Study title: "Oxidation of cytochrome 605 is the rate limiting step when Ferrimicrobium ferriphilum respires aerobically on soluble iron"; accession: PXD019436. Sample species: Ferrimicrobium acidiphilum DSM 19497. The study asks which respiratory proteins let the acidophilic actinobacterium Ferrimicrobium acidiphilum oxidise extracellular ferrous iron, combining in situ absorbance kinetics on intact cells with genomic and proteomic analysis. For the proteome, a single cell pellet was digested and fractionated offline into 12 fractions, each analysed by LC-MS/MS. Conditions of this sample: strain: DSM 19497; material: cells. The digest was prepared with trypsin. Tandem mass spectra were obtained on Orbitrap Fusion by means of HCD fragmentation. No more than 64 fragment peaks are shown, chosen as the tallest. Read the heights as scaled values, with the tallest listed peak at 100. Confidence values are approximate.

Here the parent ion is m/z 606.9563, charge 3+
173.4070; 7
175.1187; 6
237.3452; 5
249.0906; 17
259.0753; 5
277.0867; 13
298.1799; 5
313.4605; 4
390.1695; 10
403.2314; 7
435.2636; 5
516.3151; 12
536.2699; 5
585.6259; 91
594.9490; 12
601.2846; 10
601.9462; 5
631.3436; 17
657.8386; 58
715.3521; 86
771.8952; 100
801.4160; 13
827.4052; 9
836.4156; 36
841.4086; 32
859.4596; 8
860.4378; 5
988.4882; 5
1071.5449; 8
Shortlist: {"M[Oxidation]EIDSRPN[Deamidated]EVDIVER": "90%"}
Formula: C74H123N21O30S
Precursor error: +0.3 ppm
Explained intensity: 84%
Backbone bonds with an ion: 10 of 14
Source protein: Chaperone protein ClpB (clpB, A0A0D8FVV8)
Neutral mass: 1817.847 Da
Peak labels:
173.4070; 7 n/a
175.1187; 6 y1
237.3452; 5 n/a
249.0906; 17 a2
259.0753; 5 b2-H2O
277.0867; 13 b2
298.1799; 5 n/a
313.4605; 4 n/a
390.1695; 10 b3
403.2314; 7 y3
435.2636; 5 n/a
516.3151; 12 y4
536.2699; 5 y9 2+
585.6259; 91 precursor-CH4SO 3+
594.9490; 12 n/a
601.2846; 10 precursor-NH3 3+
601.9462; 5 n/a
631.3436; 17 y5
657.8386; 58 y11 2+
715.3521; 86 y12 2+
771.8952; 100 y13 2+
801.4160; 13 n/a
827.4052; 9 y14-H2O 2+
836.4156; 36 y14 2+
841.4086; 32 n/a
859.4596; 8 y7
860.4378; 5 n/a
988.4882; 5 n/a
1071.5449; 8 y9